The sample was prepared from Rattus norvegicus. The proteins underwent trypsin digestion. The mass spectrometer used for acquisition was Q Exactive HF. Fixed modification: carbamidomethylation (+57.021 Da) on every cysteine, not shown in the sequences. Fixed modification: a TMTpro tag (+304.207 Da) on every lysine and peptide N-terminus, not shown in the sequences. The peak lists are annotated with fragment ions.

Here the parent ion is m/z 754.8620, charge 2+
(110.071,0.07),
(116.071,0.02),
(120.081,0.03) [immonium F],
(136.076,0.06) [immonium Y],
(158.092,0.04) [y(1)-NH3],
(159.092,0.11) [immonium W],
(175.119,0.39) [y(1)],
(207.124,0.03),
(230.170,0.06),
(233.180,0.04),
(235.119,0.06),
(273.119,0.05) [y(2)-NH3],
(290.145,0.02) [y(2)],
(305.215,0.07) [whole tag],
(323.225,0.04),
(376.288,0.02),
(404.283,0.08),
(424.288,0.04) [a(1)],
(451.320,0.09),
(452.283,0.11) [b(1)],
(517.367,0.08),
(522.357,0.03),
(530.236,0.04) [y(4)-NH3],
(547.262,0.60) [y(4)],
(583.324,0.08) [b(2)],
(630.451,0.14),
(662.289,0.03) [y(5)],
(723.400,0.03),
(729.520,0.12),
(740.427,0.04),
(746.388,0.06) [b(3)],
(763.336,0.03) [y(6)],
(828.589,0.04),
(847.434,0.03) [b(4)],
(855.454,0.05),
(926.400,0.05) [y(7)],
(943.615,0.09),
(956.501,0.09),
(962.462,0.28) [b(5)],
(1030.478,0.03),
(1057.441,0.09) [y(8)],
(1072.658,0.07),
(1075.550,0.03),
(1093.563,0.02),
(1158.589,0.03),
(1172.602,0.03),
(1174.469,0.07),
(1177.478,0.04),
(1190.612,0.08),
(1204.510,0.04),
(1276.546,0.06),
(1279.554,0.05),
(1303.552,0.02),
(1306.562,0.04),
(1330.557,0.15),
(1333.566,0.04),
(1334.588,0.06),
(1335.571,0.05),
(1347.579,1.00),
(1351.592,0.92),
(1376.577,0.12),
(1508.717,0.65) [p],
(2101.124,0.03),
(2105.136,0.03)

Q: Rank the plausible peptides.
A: FMYTDWADR - near certain

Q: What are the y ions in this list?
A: y1, y2, y4, y5, y6, y7 and y8.

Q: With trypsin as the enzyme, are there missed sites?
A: Zero.